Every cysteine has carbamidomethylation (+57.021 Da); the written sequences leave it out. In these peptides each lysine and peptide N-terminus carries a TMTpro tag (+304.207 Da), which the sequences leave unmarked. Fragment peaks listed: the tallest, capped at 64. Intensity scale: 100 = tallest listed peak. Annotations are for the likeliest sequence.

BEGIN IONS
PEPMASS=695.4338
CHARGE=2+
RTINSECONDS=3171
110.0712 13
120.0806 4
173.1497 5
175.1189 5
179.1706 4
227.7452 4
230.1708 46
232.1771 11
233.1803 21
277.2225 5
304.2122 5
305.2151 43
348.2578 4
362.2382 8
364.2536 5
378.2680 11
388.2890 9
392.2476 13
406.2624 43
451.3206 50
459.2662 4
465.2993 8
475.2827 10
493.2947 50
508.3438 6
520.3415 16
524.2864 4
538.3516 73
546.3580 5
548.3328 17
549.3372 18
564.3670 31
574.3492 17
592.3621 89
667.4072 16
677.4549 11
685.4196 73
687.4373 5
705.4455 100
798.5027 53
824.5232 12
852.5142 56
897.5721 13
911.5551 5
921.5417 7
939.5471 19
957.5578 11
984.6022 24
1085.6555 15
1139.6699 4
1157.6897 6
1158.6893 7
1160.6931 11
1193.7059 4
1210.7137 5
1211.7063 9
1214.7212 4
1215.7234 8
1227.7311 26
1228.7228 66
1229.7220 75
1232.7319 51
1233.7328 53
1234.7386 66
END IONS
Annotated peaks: 451.32 is y1, 538.35 is y2, 685.42 is y3, 798.50 is y4, 897.57 is y5, 984.60 is y6, 406.26 is b1, 493.29 is b2, 592.36 is b3, 705.45 is b4, 852.51 is b5, 939.55 is b6, 520.34 is y2-H2O, 667.41 is y3-H2O, 475.28 is b2-H2O, 574.35 is b3-H2O, 687.44 is b4-H2O, 921.54 is b6-H2O, 378.27 is a1, 465.30 is a2, 564.37 is a3, 677.45 is a4, 824.52 is a5, 911.56 is a6, 120.08 is immonium F, 305.22 is tag ion
Proposed peptides:
- TSVLFSK (prob. 0.99)
Modifications: only the fixed ones
Molecular formula: C52[13C]14H110N10[15N]4O17
Theoretical neutral mass: 1388.8524 Da
Matched intensity: 57%
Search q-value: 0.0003
Protein: Peregrin (BRPF1, P55201)
Protein positions: 890-896

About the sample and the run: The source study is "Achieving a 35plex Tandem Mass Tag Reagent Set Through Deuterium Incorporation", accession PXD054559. Species of origin: Homo sapiens. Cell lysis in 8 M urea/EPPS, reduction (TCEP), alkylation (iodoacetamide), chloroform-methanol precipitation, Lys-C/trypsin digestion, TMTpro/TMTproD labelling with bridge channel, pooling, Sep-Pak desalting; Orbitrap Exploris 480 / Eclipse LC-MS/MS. The sample: material: cells. The protease here was trypsin. Fragment ions were generated by HCD.